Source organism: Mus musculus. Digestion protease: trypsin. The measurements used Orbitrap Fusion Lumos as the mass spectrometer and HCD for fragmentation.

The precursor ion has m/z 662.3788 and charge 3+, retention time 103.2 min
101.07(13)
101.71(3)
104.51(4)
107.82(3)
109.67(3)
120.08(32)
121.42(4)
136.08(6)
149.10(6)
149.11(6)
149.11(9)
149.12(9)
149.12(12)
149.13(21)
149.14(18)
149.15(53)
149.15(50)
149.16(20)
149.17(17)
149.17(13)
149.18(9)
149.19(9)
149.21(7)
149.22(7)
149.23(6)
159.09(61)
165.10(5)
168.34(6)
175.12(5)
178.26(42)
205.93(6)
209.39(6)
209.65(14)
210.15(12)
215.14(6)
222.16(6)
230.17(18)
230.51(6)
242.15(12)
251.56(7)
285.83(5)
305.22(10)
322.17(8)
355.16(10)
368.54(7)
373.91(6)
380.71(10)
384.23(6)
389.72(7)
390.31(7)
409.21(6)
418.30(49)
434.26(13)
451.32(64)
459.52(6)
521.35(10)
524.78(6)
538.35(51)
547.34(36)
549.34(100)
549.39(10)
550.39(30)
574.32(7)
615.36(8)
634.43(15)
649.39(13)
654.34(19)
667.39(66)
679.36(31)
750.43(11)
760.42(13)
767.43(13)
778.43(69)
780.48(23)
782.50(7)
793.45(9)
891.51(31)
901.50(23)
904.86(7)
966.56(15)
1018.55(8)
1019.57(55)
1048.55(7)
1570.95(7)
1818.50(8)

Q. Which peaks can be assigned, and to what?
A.
451.32 y1
538.35 y2
667.39 y3
780.48 y4
966.56 y5
434.26 b1
679.36 b4
778.43 b5
891.51 b6
1019.57 b7
649.39 y3-H2O
767.43 y11-H2O 2+
574.32 b3-H2O
760.42 b5-H2O
750.43 a5
101.07 Q immonium
159.09 W immonium
305.22 cleaved tag

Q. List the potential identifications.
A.
1) (+304.21)-EASSVLQWLESK(+304.21) - 0.99

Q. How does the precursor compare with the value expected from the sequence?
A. Expected m/z 662.3782; deviation +1.0 ppm.

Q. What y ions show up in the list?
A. y1, y2, y3, y4 and y5.

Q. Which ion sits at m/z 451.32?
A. The identity of the m/z 451.32 peak is y1: the last residue (K), charge 1+.